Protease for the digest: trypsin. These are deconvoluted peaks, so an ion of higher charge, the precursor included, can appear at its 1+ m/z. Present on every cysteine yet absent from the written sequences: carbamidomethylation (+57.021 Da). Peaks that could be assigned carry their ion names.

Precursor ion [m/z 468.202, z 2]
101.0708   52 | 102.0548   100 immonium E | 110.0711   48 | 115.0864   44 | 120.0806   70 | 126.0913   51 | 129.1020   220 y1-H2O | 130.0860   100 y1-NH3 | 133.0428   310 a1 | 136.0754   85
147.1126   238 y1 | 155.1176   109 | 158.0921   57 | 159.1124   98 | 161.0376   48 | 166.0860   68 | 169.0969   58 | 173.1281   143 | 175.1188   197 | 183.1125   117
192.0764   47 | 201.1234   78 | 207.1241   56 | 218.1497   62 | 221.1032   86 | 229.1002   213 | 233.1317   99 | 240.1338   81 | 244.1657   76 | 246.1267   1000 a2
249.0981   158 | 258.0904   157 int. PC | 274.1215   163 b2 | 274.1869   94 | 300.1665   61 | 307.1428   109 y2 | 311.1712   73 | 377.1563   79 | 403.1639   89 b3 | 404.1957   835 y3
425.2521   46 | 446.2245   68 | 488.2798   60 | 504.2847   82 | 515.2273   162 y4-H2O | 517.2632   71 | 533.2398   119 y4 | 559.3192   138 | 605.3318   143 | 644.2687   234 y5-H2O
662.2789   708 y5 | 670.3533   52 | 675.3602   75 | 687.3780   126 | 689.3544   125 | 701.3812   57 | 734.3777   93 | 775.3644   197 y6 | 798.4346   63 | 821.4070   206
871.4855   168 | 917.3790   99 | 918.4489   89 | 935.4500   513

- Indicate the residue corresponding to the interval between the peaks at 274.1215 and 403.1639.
  Observed difference: 129.0424. Matching residue: glutamate (E). Residue mass: 129.0426.

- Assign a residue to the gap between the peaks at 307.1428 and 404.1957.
  The difference is 97.0529, which corresponds to proline (P), residue mass 97.0528.

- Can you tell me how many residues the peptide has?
  A total of 7 residues.

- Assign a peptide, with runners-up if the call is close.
  CLEEPCK
P(correct): 99%

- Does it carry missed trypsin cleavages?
  Count: 0.

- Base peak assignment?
  The identity of the m/z 246.1267 peak is a2: the first 2 residues (CL), charge 1+, minus CO.

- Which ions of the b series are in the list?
  b2 and b3.

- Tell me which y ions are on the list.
  y1, y2, y3, y4, y5 and y6.